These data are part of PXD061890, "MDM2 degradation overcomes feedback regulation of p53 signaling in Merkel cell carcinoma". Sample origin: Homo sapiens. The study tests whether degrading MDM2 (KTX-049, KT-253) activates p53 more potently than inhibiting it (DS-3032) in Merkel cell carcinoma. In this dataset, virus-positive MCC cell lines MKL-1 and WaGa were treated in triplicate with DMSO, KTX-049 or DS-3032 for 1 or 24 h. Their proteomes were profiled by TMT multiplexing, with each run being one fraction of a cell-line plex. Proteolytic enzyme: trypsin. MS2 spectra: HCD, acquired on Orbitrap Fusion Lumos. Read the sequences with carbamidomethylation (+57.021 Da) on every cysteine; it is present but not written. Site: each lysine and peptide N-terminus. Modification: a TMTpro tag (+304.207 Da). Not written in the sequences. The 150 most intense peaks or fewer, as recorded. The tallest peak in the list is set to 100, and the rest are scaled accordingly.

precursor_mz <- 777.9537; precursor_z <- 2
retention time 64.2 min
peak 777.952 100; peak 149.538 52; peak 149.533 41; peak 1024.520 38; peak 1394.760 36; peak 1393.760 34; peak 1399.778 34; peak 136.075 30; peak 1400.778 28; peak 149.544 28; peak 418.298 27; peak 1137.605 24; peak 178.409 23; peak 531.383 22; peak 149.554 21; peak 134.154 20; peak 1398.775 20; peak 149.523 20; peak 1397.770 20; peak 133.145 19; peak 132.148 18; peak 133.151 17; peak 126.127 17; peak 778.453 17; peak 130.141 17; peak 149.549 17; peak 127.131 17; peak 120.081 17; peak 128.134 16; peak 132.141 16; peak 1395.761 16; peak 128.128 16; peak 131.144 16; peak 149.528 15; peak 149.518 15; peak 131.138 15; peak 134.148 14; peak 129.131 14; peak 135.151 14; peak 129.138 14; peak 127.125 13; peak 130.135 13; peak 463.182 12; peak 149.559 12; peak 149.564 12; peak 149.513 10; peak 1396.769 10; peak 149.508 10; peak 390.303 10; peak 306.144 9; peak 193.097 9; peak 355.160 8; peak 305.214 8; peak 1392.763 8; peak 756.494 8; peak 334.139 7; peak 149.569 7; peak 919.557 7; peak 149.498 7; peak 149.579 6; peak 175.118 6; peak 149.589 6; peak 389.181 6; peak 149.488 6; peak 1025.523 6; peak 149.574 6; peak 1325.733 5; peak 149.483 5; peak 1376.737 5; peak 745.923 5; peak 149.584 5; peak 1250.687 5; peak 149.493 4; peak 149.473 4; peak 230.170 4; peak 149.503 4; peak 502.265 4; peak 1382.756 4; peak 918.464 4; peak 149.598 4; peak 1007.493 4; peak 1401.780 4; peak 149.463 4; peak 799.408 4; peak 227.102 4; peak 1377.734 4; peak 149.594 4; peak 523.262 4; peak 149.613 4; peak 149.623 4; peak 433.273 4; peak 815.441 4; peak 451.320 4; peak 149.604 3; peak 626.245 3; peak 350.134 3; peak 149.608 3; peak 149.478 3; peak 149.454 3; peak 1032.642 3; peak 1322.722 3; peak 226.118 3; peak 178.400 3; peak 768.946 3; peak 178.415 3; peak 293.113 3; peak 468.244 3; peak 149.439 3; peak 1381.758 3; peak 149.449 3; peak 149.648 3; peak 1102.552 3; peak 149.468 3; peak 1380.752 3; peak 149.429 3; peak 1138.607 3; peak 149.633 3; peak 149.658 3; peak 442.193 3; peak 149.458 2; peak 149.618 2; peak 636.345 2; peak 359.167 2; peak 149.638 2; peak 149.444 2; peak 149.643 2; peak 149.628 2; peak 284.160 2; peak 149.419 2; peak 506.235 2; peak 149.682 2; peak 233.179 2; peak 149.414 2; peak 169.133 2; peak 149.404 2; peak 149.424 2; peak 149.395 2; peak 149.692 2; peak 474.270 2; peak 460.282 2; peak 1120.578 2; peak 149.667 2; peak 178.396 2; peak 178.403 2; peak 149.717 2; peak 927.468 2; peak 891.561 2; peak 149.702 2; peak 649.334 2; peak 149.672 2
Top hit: ILPQYIFNSR
Match confidence: 99%
Lower-ranked matches: -
Modifications: only the fixed ones | Formula: C67[13C]7H116N16[15N]2O18 | Intensity explained: 45% | Bonds covered: 7 of 9 | Species: Homo sapiens | Order taken from the database: F7-S9
Annotation:
* 120.081 = imm(F)
* 126.127 = reporter
* 127.125 = reporter
* 127.131 = reporter
* 128.128 = reporter
* 128.134 = reporter
* 129.131 = reporter
* 129.138 = reporter
* 130.135 = reporter
* 130.141 = reporter
* 131.138 = reporter
* 131.144 = reporter
* 132.141 = reporter
* 132.148 = reporter
* 133.145 = reporter
* 133.151 = reporter
* 134.148 = reporter
* 134.154 = reporter
* 135.151 = reporter
* 136.075 = imm(Y)
* 175.118 = y1
* 305.214 = cleaved tag
* 359.167 = y3-17
* 389.181 = int PQY
* 390.303 = a1
* 418.298 = b1
* 502.265 = int LPQY
* 506.235 = y4-17
* 523.262 = y4
* 531.383 = b2
* 636.345 = y5
* 649.334 = int PQYIF
* 756.494 = b4
* 768.946 = precursor-18^2
* 777.952 = precursor^2
* 778.453 = precursor^2 M+1
* 799.408 = y6
* 891.561 = a5
* 919.557 = b5
* 927.468 = y7
* 1007.493 = y8-17
* 1024.520 = y8
* 1025.523 = y8 M+1
* 1032.642 = b6
* 1120.578 = y9-17
* 1137.605 = y9
* 1138.607 = y9 M+1